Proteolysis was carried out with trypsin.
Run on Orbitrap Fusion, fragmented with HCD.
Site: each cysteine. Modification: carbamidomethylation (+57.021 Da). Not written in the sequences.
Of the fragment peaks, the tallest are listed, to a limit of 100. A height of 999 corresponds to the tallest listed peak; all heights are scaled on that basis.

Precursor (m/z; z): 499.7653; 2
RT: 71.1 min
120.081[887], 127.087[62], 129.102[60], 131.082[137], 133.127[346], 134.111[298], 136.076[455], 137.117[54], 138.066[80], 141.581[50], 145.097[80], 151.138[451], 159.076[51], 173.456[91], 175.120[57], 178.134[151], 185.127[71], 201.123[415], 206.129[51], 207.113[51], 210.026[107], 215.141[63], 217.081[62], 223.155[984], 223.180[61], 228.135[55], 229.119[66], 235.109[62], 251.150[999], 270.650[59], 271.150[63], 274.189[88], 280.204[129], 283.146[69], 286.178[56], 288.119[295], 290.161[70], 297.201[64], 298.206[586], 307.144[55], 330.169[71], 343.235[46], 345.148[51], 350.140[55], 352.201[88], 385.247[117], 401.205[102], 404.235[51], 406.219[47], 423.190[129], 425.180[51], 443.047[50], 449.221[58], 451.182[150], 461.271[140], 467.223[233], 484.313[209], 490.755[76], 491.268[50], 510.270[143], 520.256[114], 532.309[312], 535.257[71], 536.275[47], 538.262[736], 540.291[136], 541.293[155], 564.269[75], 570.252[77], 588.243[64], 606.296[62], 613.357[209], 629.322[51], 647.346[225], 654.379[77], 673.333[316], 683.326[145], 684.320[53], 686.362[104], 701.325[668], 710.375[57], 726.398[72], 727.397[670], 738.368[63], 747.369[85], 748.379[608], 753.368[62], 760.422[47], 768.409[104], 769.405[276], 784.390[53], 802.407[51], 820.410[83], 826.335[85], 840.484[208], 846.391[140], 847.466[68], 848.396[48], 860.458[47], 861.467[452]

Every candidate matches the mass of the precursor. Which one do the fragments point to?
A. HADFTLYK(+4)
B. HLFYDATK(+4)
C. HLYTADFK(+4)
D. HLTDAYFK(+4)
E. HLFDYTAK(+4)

D (HLTDAYFK(+4)). Matches (b and y ions) = 3 for A, 5 for B, 7 for C, 12 for D and 5 for E.

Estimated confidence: 99%
Peak labels: 120.08: immonium F; 133.13: y1-H2O+; 134.11: y1-NH3+; 136.08: immonium Y; 151.14: y1+; 207.11: internal-AY-CO; 215.14: internal-LT; 217.08: internal-TD; 223.16: a2+; 235.11: internal-AY; 251.15: b2+; 288.12: internal-TDA; 298.21: y2+; 330.17: internal-LTD; 352.20: b3+; 401.21: internal-LTDA; 449.22: b4-H2O+; 451.18: internal-TDAY; 461.27: y3+; 467.22: b4+; 490.76: precursor-H2O++; 510.27: a5+; 520.26: b5-H2O+; 532.31: y4+; 538.26: b5+; 629.32: y5-H2O+; 673.33: a6+; 701.33: b6+; 748.38: y6+; 848.40: b7+; 861.47: y7+